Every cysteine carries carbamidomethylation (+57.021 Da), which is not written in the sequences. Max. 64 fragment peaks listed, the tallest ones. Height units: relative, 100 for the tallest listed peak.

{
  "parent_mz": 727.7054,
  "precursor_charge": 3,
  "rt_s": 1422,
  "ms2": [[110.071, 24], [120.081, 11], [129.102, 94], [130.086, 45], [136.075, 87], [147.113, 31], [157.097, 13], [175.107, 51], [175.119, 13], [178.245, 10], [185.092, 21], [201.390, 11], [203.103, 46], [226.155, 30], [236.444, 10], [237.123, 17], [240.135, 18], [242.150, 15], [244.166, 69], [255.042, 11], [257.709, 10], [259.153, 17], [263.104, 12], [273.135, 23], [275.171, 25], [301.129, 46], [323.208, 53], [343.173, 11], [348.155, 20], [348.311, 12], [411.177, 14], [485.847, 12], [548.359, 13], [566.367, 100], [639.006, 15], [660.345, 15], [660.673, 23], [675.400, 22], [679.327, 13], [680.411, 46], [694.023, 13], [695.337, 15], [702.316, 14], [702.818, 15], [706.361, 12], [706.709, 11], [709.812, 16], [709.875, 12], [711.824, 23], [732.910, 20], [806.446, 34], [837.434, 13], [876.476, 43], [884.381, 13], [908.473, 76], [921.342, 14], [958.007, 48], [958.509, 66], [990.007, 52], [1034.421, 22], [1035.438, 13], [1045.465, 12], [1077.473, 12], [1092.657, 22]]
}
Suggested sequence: TTYGM[Oxidation]FDEKGNLKNPPKPK (near certain, 99%)
Modifications: oxidation on M5 | Elemental formula: C97H153N25O30S | Explained intensity: 67% | Backbone bonds with an ion: 11 of 18 | Order not fixed by the main ion series: G4-M5, E8-K9, G10-K13, P15-K17
Peak annotations: 120.081 imm F; 129.102 y1-H2O; 130.086 y1-NH3; 136.075 imm Y; 147.113 y1; 175.107 a2; 185.092 b2-H2O; 203.103 b2; 226.155 y2-H2O; 244.166 y2; 263.104 int. FD; 275.171 y5-NH3 2+; 323.208 int. PPK; 348.155 b3-H2O; 566.367 y5; 660.345 y17 3+; 675.400 y12 2+; 680.411 y6; 694.023 y18 3+; 732.910 y13 2+; 806.446 y14 2+; 876.476 y16-CH4SO 2+; 908.473 y16 2+; 958.007 y17-CH4SO 2+; 958.509 y17-CH4SO 2+ M+1; 990.007 y17 2+; 1092.657 y10

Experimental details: Taxon: Prevotella intermedia ATCC 25611 = DSM 20706. Conditions of this sample: strain: ATCC 25611; medium: brain-heart infusion and tryptic soy broth with hemin, vitamin K and cysteine; time: 24 h growth. Digestion: trypsin. MS instrument: Orbitrap Fusion Lumos.